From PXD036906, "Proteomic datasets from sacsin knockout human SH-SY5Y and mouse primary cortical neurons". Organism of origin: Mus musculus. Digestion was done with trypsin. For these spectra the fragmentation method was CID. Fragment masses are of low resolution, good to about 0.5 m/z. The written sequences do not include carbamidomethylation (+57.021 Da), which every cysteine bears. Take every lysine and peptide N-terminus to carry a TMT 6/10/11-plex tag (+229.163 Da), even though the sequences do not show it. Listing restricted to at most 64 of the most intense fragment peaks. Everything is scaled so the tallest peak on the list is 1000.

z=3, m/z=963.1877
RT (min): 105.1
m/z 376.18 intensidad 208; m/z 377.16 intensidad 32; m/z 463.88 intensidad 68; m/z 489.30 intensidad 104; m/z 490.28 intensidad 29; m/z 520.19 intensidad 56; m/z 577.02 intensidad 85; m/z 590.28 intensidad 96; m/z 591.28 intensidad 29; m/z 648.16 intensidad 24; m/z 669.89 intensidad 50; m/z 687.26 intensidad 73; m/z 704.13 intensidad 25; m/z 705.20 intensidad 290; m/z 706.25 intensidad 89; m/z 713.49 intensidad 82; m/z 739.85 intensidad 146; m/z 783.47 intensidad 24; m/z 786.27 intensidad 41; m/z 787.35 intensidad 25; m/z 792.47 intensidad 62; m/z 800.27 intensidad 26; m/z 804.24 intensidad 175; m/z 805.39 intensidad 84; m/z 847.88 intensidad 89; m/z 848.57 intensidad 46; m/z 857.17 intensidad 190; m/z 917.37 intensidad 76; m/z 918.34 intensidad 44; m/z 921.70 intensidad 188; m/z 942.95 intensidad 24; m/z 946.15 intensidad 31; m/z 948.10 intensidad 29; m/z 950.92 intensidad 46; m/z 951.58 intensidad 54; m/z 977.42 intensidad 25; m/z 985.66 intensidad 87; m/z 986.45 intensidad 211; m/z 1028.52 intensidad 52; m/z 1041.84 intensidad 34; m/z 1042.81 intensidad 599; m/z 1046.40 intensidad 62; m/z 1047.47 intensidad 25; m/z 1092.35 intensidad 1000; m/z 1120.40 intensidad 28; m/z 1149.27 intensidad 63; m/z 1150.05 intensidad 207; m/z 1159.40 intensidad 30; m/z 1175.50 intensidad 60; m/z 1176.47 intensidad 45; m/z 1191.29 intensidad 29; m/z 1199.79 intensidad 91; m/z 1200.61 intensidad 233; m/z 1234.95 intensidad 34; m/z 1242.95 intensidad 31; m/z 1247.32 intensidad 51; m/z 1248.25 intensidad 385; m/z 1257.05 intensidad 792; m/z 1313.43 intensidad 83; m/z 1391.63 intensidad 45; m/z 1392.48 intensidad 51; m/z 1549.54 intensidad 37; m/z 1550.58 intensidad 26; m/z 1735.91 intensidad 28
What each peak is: y1 at 376.18 | y2 at 489.30 | y3 at 590.28 | y4 at 705.20 | y5 at 804.24 | y6 at 917.37 | y7 at 1046.40 | y8 at 1175.50 | y10 at 1391.63 | y12 at 1549.54 | y13 at 1735.91 | b6++ at 463.88 | b7++ at 520.19 | b8++ at 577.02 | b9++ at 669.89 | b10++ at 713.49 | b12++ at 792.47 | b13++ at 857.17 | b14++ at 921.70 | b15++ at 986.45 | b16++ at 1042.81 | b17++ at 1092.35 | b18++ at 1150.05 | b19++ at 1199.79 | b20++ at 1257.05 | y5-H2O at 786.27 | y7-H2O at 1028.52 | b11-H2O++ at 739.85 | b13-H2O++ at 847.88 | y1 iso1 at 377.16 | y2 iso1 at 490.28 | y3 iso1 at 591.28 | y4 iso1 at 706.25 | y5 iso1 at 805.39 | y6 iso1 at 918.34 | y7 iso1 at 1047.47 | y8 iso1 at 1176.47 | y12 iso1 at 1550.58
Match: EYGPIHILWSASEEELVDTLK
Confidence in the match: secure
Calculated mass: 2886.5421 Da; Mass error: -0.3 ppm; Matched intensity: 78%; Taxon: Mus musculus; Measured neutral mass: 2886.541 Da; Stretches of unproven order: E1-H6